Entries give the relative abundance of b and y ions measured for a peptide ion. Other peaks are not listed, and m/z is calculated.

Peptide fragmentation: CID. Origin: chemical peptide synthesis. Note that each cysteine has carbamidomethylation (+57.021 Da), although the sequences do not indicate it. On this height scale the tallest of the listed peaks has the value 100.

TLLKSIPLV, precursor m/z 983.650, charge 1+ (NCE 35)
328.223 4 y_3
441.307 2 y_4
456.318 3 b_4
528.339 2 y_5
543.350 9 b_5
656.434 100 y_6
753.487 3 b_7
769.518 4 y_7
866.571 16 b_8

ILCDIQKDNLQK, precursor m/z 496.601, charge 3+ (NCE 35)
147.113 1 y_1
227.175 9 b_2
275.171 1 y_2
309.166 1 y_5²⁺
373.214 2 y_6²⁺
387.206 1 b_3
388.255 1 y_3
436.239 1 b_7²⁺
437.243 1 y_7²⁺
502.233 1 b_4
502.298 1 y_4
550.774 1 b_9²⁺
551.299 7 y_9²⁺
607.316 1 b_10²⁺
615.317 1 b_5
617.325 1 y_5
631.314 100 y_10²⁺
671.345 1 b_11²⁺
687.856 30 y_11²⁺
743.376 1 b_6
745.420 1 y_6
871.471 1 b_7
873.479 1 y_7
986.498 1 b_8
986.563 1 y_8
1100.541 1 b_9
1101.590 1 y_9
1213.625 1 b_10

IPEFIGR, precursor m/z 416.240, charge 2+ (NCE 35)
175.119 3 y_1
211.144 24 b_2
232.140 27 y_2
246.650 1 y_4²⁺
311.171 2 y_5²⁺
487.255 7 b_4
492.293 59 y_4
600.339 4 b_5
621.336 100 y_5
657.361 1 b_6
718.388 90 y_6

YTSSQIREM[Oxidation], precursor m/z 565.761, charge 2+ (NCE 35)
166.053 6 y_1
265.118 29 b_2
282.644 1 y_4²⁺
295.096 6 y_2
346.673 3 y_5²⁺
352.150 1 b_3
390.189 2 y_6²⁺
433.705 23 y_7²⁺
439.182 4 b_4
451.197 58 y_3
483.238 5 b_8²⁺
484.229 25 y_8²⁺
680.325 14 b_6
692.340 29 y_5
779.372 24 y_6
836.426 11 b_7
866.404 100 y_7
965.469 17 b_8
967.451 6 y_8

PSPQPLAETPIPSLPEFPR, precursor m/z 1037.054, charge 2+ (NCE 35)
410.203 12 b_4
419.240 9 y_3
507.256 5 b_5
528.298 1 y_9²⁺
548.283 1 y_4
620.340 9 b_6
627.348 1 y_11²⁺
645.336 63 y_5
691.377 16 b_7
727.388 1 y_13²⁺
758.420 6 y_6
783.930 1 y_14²⁺
820.420 16 b_8
832.456 45 y_15²⁺
845.452 5 y_7
921.468 19 b_9
942.504 95 y_8
945.012 56 y_17²⁺
1018.520 1 b_10
1055.588 3 y_9
1131.604 27 b_11
1152.641 100 y_10
1228.657 2 b_12
1253.689 47 y_11
1315.689 2 b_13
1382.731 28 y_12
1428.773 17 b_14
1453.769 19 y_13
1525.826 1 b_15
1566.853 3 y_14
1654.869 2 b_16
1663.905 47 y_15
1791.964 1 y_16
1801.937 2 b_17
1889.017 1 y_17
1898.990 1 b_18
1976.049 1 y_18